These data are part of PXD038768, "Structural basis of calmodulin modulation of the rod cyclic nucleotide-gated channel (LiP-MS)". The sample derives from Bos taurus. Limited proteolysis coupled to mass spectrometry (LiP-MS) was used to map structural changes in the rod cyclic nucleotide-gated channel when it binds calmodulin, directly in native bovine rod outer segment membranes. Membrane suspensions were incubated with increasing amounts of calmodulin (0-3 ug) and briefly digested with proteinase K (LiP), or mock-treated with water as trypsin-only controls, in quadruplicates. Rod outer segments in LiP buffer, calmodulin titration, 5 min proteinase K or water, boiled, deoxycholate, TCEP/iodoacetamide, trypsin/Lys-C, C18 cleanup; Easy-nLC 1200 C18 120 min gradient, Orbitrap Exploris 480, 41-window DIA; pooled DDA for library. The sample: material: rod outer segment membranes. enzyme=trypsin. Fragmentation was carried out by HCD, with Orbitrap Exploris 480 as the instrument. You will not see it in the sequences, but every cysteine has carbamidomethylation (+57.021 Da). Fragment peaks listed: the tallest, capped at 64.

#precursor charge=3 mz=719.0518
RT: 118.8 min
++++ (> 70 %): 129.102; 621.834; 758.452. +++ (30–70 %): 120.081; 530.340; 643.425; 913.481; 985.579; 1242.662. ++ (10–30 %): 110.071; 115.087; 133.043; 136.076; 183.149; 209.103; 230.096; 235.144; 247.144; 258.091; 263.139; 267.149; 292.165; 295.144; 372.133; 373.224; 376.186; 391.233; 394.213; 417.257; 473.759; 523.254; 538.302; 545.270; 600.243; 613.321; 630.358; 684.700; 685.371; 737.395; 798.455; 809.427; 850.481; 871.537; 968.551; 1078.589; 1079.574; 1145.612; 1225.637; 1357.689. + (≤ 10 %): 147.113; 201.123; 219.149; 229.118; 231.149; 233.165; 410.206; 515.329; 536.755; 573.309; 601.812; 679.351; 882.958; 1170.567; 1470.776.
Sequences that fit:
1. KYVFFLDPCNLDLINRK (confident)
Mods: only the fixed ones
Monoisotopic mass: 2154.1296 Da
Mass error: +1.8 ppm
Matched intensity: 82%
Bonds covered: 14 of 16
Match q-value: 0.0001
Protein match: Choline transporter-like protein (SLC44A1, A0AAA9T4C9)
Protein positions: 116-132
Protein's organism: Bos taurus
Assignments:
120.081: imm. F
129.102: y1-H2O
133.043: imm. C(cam)
136.076: imm. Y
147.113: y1
201.123: internal-LD-CO
219.149: internal-VF-CO
229.118: internal-LD
230.096: internal-PC-CO
235.144: internal-YV-CO
247.144: internal-VF
258.091: internal-PC
263.139: internal-YV
267.149: internal-FF-CO
292.165: b2
295.144: internal-FF
372.133: internal-PCN
373.224: b3-H2O
376.186: internal-FLD
391.233: b3
394.213: internal-VFF
410.206: internal-YVF
417.257: y3
523.254: internal-FFLD
530.340: y4
538.302: b4
573.309: y9++
600.243: internal-PCNLD
613.321: y10-NH3++
621.834: y10++
643.425: y5
679.351: y11++
685.371: b5
758.452: y6
798.455: b6
809.427: y13++
871.537: y7
882.958: y14++
913.481: b7
968.551: y8-NH3
985.579: y8
1145.612: y9
1170.567: b9
1225.637: y10-NH3
1242.662: y10
1357.689: y11
1470.776: y12